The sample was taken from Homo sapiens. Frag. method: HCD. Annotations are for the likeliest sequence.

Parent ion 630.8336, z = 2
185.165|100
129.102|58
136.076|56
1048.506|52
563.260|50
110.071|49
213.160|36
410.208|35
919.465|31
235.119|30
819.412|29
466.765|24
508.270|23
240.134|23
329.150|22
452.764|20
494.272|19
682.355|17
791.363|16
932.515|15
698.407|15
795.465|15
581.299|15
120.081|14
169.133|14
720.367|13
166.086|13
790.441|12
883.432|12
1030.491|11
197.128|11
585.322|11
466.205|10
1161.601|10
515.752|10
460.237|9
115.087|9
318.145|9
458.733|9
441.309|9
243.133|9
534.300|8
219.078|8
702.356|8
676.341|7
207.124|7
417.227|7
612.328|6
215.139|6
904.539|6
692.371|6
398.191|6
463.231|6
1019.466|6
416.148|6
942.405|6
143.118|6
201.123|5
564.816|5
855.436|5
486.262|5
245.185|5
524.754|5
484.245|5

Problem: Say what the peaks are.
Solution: 166.086 is y1 | 329.150 is y2 | 466.205 is y3 | 563.260 is y4 | 676.341 is y5 | 791.363 is y6 | 919.465 is y7 | 460.237 is y7++ | 1048.506 is y8 | 524.754 is y8++ | 1161.601 is y9 | 581.299 is y9++ | 213.160 is b2 | 585.322 is b5 | 698.407 is b6 | 795.465 is b7 | 932.515 is b8 | 466.765 is b8++ | 1030.491 is y8-H2O | 515.752 is y8-H2O++ | 185.165 is a2 | 207.124 is int PH-CO | 215.139 is int IE-CO | 235.119 is int PH | 243.133 is int IE | 463.231 is int DLPH | 110.071 is imm. H | 120.081 is imm. F | 136.076 is imm. Y

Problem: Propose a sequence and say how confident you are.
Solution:
1. VIEKDLPHYF: 99%